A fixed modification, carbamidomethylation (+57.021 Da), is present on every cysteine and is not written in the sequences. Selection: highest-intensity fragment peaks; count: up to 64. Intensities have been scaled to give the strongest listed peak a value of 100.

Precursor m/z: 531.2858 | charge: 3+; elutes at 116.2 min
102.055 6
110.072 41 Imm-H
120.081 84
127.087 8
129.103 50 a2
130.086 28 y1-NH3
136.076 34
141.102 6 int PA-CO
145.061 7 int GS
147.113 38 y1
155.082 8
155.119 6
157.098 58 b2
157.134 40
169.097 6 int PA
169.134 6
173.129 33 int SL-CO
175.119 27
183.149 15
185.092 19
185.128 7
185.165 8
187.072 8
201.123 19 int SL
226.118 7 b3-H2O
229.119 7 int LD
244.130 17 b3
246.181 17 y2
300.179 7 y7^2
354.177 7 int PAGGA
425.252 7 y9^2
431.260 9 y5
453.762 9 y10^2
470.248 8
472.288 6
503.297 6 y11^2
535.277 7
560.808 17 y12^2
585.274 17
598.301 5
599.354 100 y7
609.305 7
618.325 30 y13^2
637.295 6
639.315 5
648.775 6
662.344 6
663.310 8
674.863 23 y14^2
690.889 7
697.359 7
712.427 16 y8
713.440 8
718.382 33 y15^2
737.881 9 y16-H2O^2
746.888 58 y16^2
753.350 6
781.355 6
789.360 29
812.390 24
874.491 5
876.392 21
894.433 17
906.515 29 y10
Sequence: VGSLDN(deam)VGHLPAGGAVK (99%)
Mods: deamidation on N6
Chemical formula: C69H114N20O23
Theoretical neutral mass: 1590.8366 Da
Precursor error: -0.6 ppm
Matched intensity: 59%
Cleavages seen: 13 of 16
Protein: Microtubule-associated protein 4 (MAP4, P27816)
Protein positions: 1071-1087
Organism: Homo sapiens
Precursor neutral mass: 1590.836 Da
Order not shown by the fragments: P11-A12, G13-A15

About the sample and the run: Material from Homo sapiens was analysed. Experimental condition: material: cells; extract: HLA class I bound peptides (immunoprecipitation); fraction: SCX fraction 2. Fragmented by HCD.